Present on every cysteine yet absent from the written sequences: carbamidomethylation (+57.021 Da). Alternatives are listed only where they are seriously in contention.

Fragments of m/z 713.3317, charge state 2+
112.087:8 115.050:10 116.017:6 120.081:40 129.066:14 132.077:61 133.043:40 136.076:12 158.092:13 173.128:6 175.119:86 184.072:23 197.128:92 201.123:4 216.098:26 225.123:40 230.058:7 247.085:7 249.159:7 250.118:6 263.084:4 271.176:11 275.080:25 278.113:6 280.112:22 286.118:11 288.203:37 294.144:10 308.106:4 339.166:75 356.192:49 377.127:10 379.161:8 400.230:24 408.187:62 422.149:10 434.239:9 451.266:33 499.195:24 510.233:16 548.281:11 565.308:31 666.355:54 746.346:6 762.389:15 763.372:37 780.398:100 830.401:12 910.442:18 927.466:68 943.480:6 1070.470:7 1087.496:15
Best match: (pyro)-QINCFNTNYLR 99%
PTMs: cyclisation to pyroglutamate on the N-terminus
Chemical formula: C62H92N18O19S
Bonds covered: 9 of 10
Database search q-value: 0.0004
Observed mass: 1424.649 Da
Annotated peaks: R-17 immonium (112.087); F immonium (120.081); C(cam) immonium (133.043); Y immonium (136.076); y1-17 (158.092); y1 (175.119); a2 (197.128); int. NT (216.098); b2 (225.123); int. NC-28 (247.085); int. NY-28 (250.118); y2-17 (271.176); int. NC (275.080); int. NY (278.113); int. CF-28 (280.112); y2 (288.203); int. CF (308.106); b3 (339.166); int. TNY (379.161); int. NCF (422.149); y3-17 (434.239); y3 (451.266); b4 (499.195); y4-17 (548.281); y4 (565.308); y5 (666.355); y6-18 (762.389); y6-17 (763.372); y6 (780.398); y7-17 (910.442); y7 (927.466); y8-17 (1070.470); y8 (1087.496)

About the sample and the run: Biological source: Mus musculus. Sample details: strain: CD1; material: plasma; extract: heparin-bound fraction; health: normal pancreas. Enzymatic digestion was performed using trypsin. Instrument for these spectra: Q Exactive.